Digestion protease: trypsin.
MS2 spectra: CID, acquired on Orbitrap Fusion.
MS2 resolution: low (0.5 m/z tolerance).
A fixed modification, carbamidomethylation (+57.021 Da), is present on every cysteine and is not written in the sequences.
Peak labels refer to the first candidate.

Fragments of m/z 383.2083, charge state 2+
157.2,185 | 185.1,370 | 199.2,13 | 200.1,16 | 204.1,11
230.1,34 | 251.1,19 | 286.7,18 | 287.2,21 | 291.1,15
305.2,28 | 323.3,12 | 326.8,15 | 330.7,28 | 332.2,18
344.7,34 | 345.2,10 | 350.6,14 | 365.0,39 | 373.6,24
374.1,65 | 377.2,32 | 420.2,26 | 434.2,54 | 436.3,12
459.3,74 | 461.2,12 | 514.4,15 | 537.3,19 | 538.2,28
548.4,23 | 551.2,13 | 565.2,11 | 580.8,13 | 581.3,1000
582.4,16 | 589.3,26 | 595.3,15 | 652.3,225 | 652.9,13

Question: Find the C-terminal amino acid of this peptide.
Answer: K, that is, lysine.

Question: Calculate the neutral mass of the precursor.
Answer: Neutral mass = 2 × (m/z − 1.00728) = 764.402 Da.

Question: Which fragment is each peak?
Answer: 305.2 y3 +TGK, 434.2 y4 +E, 581.3 y5 +F, 652.3 y6 +A, 185.1 b2 +IA, 287.2 y3-H2O, 157.2 a2, 374.1 parent-H2O++, 582.4 y5 isotope

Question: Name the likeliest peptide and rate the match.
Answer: IAFETGK (0.99)

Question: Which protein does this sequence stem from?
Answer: Pyruvate kinase (AB1Y20_000413, A0AB34K904), residues 479 to 485.

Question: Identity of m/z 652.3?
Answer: mz=652.3; ion=y6; description=the last 6 residues (AFETGK), charge 1+